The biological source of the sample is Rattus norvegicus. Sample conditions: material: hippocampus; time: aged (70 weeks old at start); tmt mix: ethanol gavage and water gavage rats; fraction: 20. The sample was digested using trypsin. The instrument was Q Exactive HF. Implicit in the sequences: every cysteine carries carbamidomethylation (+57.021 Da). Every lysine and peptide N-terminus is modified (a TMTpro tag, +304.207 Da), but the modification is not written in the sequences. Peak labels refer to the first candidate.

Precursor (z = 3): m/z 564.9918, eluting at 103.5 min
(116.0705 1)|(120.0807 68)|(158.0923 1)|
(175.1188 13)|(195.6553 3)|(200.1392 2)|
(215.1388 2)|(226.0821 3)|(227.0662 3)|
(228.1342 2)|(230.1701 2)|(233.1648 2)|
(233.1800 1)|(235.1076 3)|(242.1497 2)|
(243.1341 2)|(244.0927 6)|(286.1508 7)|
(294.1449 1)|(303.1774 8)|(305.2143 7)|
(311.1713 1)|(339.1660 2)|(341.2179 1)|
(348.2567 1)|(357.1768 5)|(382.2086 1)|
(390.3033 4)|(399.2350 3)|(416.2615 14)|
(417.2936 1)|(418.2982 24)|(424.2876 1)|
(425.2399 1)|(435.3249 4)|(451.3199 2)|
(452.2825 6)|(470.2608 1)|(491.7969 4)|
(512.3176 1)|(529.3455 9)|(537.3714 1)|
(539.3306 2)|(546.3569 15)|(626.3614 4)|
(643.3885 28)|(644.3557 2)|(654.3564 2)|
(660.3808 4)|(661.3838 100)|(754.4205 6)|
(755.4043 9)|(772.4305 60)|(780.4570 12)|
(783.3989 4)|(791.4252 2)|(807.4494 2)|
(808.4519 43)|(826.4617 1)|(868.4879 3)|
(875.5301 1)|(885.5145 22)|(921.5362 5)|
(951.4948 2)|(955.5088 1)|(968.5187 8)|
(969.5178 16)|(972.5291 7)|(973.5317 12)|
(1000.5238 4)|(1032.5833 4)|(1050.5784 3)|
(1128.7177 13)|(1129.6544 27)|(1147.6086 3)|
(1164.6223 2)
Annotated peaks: 175.1188 y1 +R, 303.1774 y2 +Q, 416.2615 y3 +L, 529.3455 y4 +L, 643.3885 y5 +N, 772.4305 y6 +E, 885.5145 y7 +I, 1032.5833 y8 +F, 1147.6086 y9 +D, 418.2982 b1 +L, 546.3569 b2 +Q, 661.3838 b3 +D, 808.4519 b4 +F, 921.5362 b5 +I, 1050.5784 b6 +E, 1164.6223 b7 +N, 158.0923 y1-NH3, 286.1508 y2-NH3, 399.2350 y3-NH3, 512.3176 y4-NH3, 626.3614 y5-NH3, 754.4205 y6-H2O, 755.4043 y6-NH3, 868.4879 y7-NH3, 644.3557 b3-NH3, 791.4252 b4-NH3, 390.3033 a1, 780.4570 a4, 200.1392 internal NL-CO, 215.1388 internal IE-CO, 228.1342 internal NL, 242.1497 internal LQ, 243.1341 internal IE, 244.0927 internal QD, 339.1660 internal IEN-H2O, 341.2179 internal NLL, 357.1768 internal IEN, 470.2608 internal IENL, 120.0807 immonium F, 305.2143 tag ion
Potential peptides: {"LQDFIENLLQR": "99%"}
Elemental formula: C70[13C]7H126N18[15N]2O22; Error: +0.3 ppm; Intensity explained: 77%; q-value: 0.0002; Observed mass: 1691.954 Da; Order taken from the database: none